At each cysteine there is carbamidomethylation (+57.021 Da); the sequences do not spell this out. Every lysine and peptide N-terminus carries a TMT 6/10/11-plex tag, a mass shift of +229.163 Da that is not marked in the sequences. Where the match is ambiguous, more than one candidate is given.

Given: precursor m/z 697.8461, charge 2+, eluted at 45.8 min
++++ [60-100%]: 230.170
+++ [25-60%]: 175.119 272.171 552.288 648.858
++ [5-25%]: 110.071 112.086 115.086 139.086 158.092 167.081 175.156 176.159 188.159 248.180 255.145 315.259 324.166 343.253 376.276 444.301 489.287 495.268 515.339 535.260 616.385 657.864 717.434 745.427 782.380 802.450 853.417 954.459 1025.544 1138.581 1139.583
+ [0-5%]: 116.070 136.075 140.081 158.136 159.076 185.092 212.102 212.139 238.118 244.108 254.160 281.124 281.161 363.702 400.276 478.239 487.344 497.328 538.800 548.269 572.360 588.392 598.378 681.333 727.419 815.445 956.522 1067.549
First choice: LTATEGPGS(+79.97)PR
Certainty: near certain, 99%
PTMs: phosphorylation on S9
Mass error: -2.1 ppm
Intensity explained: 67%
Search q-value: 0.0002
Protein: RBBP8 N-terminal-like protein (RBBP8NL, Q8NC74)
Organism: Homo sapiens
Precursor neutral mass: 1393.678 Da
Peak labels:
| m/z | ion |
|---|---|
| 175.119 | y(1) |
| 272.171 | y(2) |
| 343.253 | b(1) |
| 444.301 | b(2) |
| 515.339 | b(3) |
| 616.385 | b(4) |
| 745.427 | b(5) |
| 802.450 | b(6) |
| 956.522 | b(8) |
| 158.092 | y(1)-NH3 |
| 254.160 | y(2)-H2O |
| 255.145 | y(2)-NH3 |
| 495.268 | y(5)-H3PO4 |
| 552.288 | y(6)-H3PO4 |
| 681.333 | y(7)-H3PO4 |
| 782.380 | y(8)-H3PO4 |
| 853.417 | y(9)-H3PO4 |
| 954.459 | y(10)-H3PO4 |
| 497.328 | b(3)-H2O |
| 598.378 | b(4)-H2O |
| 727.419 | b(5)-H2O |
| 1025.544 | b(9)-H3PO4 |
| 315.259 | a(1) |
| 487.344 | a(3) |
| 588.392 | a(4) |
| 717.434 | a(5) |
| 648.858 | precursor-H3PO4++ |
| 212.102 | int. GPG |
| 112.086 | imm(R-NH3) |
| 230.170 | intact tag |

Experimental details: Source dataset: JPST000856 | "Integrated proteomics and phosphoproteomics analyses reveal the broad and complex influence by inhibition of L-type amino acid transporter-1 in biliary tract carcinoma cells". Species sampled: Homo sapiens. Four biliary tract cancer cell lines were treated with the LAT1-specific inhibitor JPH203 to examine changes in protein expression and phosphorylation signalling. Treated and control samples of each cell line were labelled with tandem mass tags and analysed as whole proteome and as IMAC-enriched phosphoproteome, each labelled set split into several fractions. Sample conditions: strain: KKU-213; material: biliary tract cancer cells; extract: IMAC phosphopeptide enrichment. Proteins were proteolysed with trypsin. Which instrument? Q Exactive.